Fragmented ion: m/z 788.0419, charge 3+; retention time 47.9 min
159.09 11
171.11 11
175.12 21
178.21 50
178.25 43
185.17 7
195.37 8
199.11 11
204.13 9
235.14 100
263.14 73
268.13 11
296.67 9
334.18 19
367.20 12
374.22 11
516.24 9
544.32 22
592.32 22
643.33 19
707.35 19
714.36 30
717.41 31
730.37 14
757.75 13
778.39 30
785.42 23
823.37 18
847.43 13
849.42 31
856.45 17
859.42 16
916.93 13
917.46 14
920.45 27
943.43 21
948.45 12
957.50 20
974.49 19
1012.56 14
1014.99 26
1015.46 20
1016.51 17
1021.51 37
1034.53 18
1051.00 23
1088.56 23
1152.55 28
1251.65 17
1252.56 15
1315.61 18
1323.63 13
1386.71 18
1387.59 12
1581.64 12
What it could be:
1. YVAPTSVEEAYMTAAADAAM[Oxidation]KR	0.99
Mods: oxidation on M20; Formula: C101H160N26O35S2; Theoretical neutral mass: 2361.0981 Da; Error: +2.4 ppm; Intensity explained: 42%; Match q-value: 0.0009; Protein match: Uncharacterized protein (I4F81_004135, A0ACC3BV56); Location: 216-237; Precursor neutral mass: 2361.104 Da
Annotation: 235.14 a2; 263.14 b2; 1021.51 y10; 849.42 y8; 778.39 y7; 1152.55 y11; 920.45 y9; 1014.99 y19++; 592.32 y5; 175.12 y1; 707.35 y6; 334.18 b3; 1315.61 y12; 847.43 b8; 171.11 VA internal; 199.11 PT internal; 296.67 y5++

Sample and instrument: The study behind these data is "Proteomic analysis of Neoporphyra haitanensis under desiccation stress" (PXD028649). Source organism: Pyropia haitanensis. Experimental condition: material: thalli; treatment: hydrated (control). Protein digestion was performed with trypsin. Precursors were fragmented using HCD; instrument: Orbitrap Fusion Lumos.